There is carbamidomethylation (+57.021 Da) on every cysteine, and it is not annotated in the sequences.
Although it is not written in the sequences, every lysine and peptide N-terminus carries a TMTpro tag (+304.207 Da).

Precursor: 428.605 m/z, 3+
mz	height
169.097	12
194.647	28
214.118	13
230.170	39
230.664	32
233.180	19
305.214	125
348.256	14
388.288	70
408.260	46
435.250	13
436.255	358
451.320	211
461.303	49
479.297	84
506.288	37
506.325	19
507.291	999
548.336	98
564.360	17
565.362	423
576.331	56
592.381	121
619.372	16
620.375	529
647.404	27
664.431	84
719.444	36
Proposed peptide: LFGPGGK
P(correct): 95%
Mods: only the fixed ones
Chemical formula: C48[13C]14H100N10[15N]4O14
Backbone bonds with an ion: 3 of 6
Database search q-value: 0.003
Taxon: Rattus norvegicus
Neutral mass: 1282.793 Da
Peaks accounted for:
  451.32 y1
  565.36 b2
  719.44 b4
  548.34 y3-NH3
  305.21 cleaved tag

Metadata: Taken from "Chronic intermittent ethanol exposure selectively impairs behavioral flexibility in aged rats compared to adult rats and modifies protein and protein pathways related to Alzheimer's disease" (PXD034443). Origin (species): Rattus norvegicus. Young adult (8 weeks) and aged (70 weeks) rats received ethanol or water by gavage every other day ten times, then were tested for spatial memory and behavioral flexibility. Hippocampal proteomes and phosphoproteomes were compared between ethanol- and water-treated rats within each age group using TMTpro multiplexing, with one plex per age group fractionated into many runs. Sample conditions: material: hippocampus; time: young adult (8 weeks old at start); tmt mix: ethanol gavage and water gavage rats; fraction: 17. The peptides result from digestion with trypsin. Source instrument: Q Exactive HF.